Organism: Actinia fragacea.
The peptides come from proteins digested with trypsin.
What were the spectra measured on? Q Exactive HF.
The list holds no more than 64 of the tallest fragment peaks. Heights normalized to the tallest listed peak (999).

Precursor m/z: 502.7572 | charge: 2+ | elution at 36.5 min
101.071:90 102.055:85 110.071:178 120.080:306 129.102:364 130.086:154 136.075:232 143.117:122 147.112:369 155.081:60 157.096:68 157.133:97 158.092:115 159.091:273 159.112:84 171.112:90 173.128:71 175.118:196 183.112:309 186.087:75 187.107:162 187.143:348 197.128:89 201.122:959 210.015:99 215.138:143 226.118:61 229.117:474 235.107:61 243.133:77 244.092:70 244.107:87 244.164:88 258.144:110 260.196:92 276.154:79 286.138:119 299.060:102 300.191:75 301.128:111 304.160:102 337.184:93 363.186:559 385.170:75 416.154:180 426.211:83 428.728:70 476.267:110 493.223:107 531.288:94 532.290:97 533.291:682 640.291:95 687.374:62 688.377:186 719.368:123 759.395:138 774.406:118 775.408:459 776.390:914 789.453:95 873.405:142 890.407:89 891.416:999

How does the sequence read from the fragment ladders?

A precursor at m/z 502.7572 with charge 2+ means a neutral mass of 1003.500 Da.

y series, read from the C-terminus, starting from water plus a proton (19.018):
y1 147.112: +128.094 = K
y2 276.154: +129.042 = E
y3 363.186: +87.032 = S
y4 476.267: +113.081 = L/I
y5 533.291: +57.024 = G
y6 719.368: +186.077 = W
y7 776.390: +57.022 = G
y8 891.416: +115.026 = D
Delta (MH+ - last y): 113.09 = L/I

Here is the b series, read from the N-terminus and starting from a proton (1.007):
b2 229.117: +228.110 = perhaps D + L/I, or E + V, or M + P (order unknown)
b3 286.138: +57.021 = G

Peptide matched to the spectrum: IDGWGISEK, computed mass 1003.497 Da. These steps cannot tell L from I.

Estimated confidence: high, 99%
Fragment ions:
891.416,y_8
201.122,a_2
776.390,y_7
533.291,y_5
363.186,y_3
229.117,b_2
147.112,y_1
129.102,y_1-H2O
159.091,imm W
416.154,int DGWG
130.086,y_1-NH3
873.405,y_8-H2O
719.368,y_6
143.117,int GI-CO
286.138,b_3
301.128,int GWG
258.144,a_3
476.267,y_4
171.112,int GI
244.107,int GW
102.055,imm E
276.154,y_2